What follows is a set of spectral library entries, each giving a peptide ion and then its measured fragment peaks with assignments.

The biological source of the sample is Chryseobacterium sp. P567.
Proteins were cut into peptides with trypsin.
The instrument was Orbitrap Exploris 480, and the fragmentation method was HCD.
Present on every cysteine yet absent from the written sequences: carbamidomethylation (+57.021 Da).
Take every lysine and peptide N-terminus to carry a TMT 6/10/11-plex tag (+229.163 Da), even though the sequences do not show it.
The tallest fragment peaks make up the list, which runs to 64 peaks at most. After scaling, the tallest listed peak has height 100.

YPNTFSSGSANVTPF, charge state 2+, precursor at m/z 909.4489
(263.139,100) y2;
(393.233,24) b1;
(1356.645,21);
(852.444,17) b5;
(230.170,16) tag ion;
(705.376,16) b4;
(120.081,15) imm(F);
(364.187,13) y3;
(939.476,10) b6;
(1355.642,10) b11;
(1171.564,8) b9 13C;
(1455.713,8);
(1242.602,7) b10 13C;
(1170.562,7) b9;
(199.108,7) int. TP;
(365.238,6) a1;
(604.329,6) b3;
(171.113,6) int. TP-CO;
(1084.533,6) b8 13C;
(1027.511,5) b7 13C;
(1241.600,5) b10;
(1556.760,5);
(1026.507,5) b7;
(824.449,5) a5;
(1083.530,5) b8;
(728.360,5);
(470.242,5);
(533.765,4);
(743.388,4);
(214.082,4);
(202.078,4);
(1512.745,4);
(201.123,4) int. VT;
(1427.718,4);
(214.118,4) int. NV;
(533.263,4);
(166.086,3) y1;
(426.726,3);
(186.087,3) int. AN;
(1153.554,3);
(911.478,3) a6;
(1454.711,3) b12;
(376.275,3);
(1143.571,3) a9 13C;
(577.282,3);
(315.166,3) int. NVT;
(1328.649,3);
(516.263,3);
(1224.591,3);
(186.123,3) int. NV-CO;
(687.366,3) b4-H2O;
(677.382,3) a4;
(1214.606,3);
(301.114,2);
(298.139,2);
(922.466,2);
(1152.550,2) b9-H2O;
(417.721,2);
(1076.672,2);
(461.737,2);
(1142.568,2) a9;
(461.238,2);
(1075.670,2);
(576.779,2)
Probability correct: 99%

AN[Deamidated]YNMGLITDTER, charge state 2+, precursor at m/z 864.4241
(416.234,100) b2;
(1312.620,69) y11;
(405.209,40) y3;
(230.170,25) tag ion;
(175.119,24) y1;
(1570.722,20);
(301.207,18) b1;
(1427.648,16) y12;
(994.486,16) b7;
(202.078,15);
(319.218,14);
(881.401,11) b6;
(1323.646,11) b10;
(273.212,11) a1;
(1569.717,7);
(693.340,7) b4;
(344.250,6);
(1107.571,6) b8;
(842.413,6);
(1573.731,6);
(904.472,6) y8;
(855.419,6) precursor-H2O++;
(1149.555,6) y10;
(579.302,5) b3;
(1498.682,5);
(1553.717,5);
(1035.513,5) y9;
(966.493,5) a7;
(1381.646,4);
(824.382,4) b5;
(621.283,3) y5;
(145.848,3);
(1268.594,3);
(734.368,3) y6;
(520.235,3) y4;
(304.161,3) y2;
(158.092,3) y1-NH3;
(318.233,3);
(796.387,3) a5;
(1410.618,3) y12-NH3;
(441.207,3);
(361.184,3);
(1294.618,3) y11-H2O;
(473.328,2);
(112.087,2) imm(R-NH3);
(415.230,2);
(1409.629,2) y12-H2O;
(231.097,2) int. TE;
(188.160,2);
(388.183,2) y3-NH3;
(1208.616,2) b9;
(376.276,2);
(287.135,2) y2-NH3;
(503.209,2) y4-NH3;
(604.254,2) y5-NH3;
(176.159,2);
(847.453,2) y7;
(1295.594,2) y11-NH3;
(1338.591,2);
(1552.693,2);
(815.917,2);
(1132.528,2) y10-NH3;
(217.082,1) int. TD;
(116.071,1)
Probability correct: 99%